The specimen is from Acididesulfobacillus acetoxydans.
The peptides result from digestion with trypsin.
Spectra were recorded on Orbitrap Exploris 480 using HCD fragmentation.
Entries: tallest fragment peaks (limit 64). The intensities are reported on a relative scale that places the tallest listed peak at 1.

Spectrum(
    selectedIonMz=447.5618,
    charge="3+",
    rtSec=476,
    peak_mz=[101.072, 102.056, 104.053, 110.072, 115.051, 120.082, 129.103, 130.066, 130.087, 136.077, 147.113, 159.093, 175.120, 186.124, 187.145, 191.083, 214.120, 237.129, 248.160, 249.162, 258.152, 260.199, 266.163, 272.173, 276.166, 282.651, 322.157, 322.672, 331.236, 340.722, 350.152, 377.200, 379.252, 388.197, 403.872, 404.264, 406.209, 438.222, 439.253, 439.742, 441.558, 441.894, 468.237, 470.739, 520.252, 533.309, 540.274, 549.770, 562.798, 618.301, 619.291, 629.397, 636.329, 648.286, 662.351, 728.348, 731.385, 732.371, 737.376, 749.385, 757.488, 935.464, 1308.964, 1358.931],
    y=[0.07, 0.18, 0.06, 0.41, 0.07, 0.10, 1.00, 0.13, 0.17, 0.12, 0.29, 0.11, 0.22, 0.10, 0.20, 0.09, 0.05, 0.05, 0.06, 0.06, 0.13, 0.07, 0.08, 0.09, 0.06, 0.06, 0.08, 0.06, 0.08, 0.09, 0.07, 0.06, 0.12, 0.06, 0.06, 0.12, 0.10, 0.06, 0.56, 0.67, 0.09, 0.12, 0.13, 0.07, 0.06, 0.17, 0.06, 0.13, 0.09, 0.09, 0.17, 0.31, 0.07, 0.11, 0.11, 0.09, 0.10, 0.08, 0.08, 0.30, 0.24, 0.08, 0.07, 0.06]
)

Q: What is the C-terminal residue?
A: R (arginine).

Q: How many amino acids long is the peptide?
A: Its length is 11 residues.

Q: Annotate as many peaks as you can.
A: 175.120 y1, 276.166 y2, 404.264 y3, 533.309 y4, 662.351 y5, 749.385 y6, 935.464 y7, 468.237 y7^2, 549.770 y8^2, 115.051 b2, 406.209 b4, 258.152 y4-H2O^2, 322.672 y5-H2O^2, 731.385 y6-H2O, 388.197 b4-H2O, 441.558 parent-H2O^3, 102.056 imm E, 136.077 imm Y, 159.093 imm W, 441.894 parent-H2O^3 13C

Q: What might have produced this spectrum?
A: GGKYWSEEKTR (0.99)

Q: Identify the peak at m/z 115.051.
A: The signal at m/z 115.051 corresponds to b2, namely the first 2 residues (GG), charge 1+.

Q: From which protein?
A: CRISPR-associated protein APE2256 (DEACI_0431, A0A8S0WQR9), residues 279 to 289.

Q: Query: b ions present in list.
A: b2 and b4.